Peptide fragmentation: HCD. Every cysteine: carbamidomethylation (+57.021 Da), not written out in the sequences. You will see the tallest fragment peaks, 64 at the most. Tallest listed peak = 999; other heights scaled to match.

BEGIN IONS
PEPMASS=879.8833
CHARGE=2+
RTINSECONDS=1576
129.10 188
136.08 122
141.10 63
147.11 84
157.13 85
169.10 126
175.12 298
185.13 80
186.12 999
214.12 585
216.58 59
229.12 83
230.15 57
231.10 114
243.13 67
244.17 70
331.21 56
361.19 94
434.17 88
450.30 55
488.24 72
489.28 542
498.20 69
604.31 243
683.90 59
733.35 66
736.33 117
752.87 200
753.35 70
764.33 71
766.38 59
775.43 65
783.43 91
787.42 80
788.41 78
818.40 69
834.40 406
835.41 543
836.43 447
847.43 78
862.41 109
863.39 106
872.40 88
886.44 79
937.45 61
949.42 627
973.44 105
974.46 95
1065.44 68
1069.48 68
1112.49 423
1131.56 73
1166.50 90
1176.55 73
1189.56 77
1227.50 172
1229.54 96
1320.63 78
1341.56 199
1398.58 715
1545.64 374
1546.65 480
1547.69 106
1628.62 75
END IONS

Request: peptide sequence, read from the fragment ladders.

The precursor at m/z 879.8833, charge 2+, has a neutral mass of 1757.752 Da.

Here is the y series, read from the C-terminus and starting from water plus a proton (19.018):
y1 175.12: +156.10 = R
y? 331.21: +156.09 = a gap that may be R, or G + V (this step gives no order)
y? 489.28: +158.07 = a gap that may be A + S, or G + T (this step gives no order)
y? 604.31: +115.03 = D
y? 733.35: +129.04 = E
y? 834.40: +101.05 = T
y? 949.42: +115.02 = D
y? 1112.49: +163.07 = Y
y? 1227.50: +115.01 = D
y? 1341.56: +114.06 = N
y? 1398.58: +57.02 = G
y? 1545.64: +147.06 = F
From the last y ion to the intact peptide (MH+): 213.12 = a gap that may be G + R, or N + V (this step gives no order)

b ions in order from the N-terminus, measured from a proton (1.007):
b2 214.12: +213.11 = a gap that may be G + R, or N + V (this step gives no order)
b3 361.19: +147.07 = F

Partial sequence: (213.11 Da)FGNDYDTED(158.07 Da)(156.09 Da)R.

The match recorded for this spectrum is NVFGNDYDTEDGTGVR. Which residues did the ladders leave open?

NV weighs 213.111, for the gap of 213.11.
GT weighs 158.069, for the gap of 158.07.
GV weighs 156.090, for the gap of 156.09.
Total: 1757.749 Da calculated, 1757.752 Da from the precursor.

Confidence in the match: confident, 99%
Fragment ions:
mz,ion
186.12,a2
1398.58,y13
949.42,y9
214.12,b2
489.28,y5
1546.65,y14 isotope
1112.49,y10
834.40,y8
1545.64,y14
175.12,y1
604.31,y6
1341.56,y12
1227.50,y11
136.08,imm Y
231.10,internal TE
361.19,b3
434.17,internal FGND
764.33,y14-H2O++
733.35,y7
331.21,y3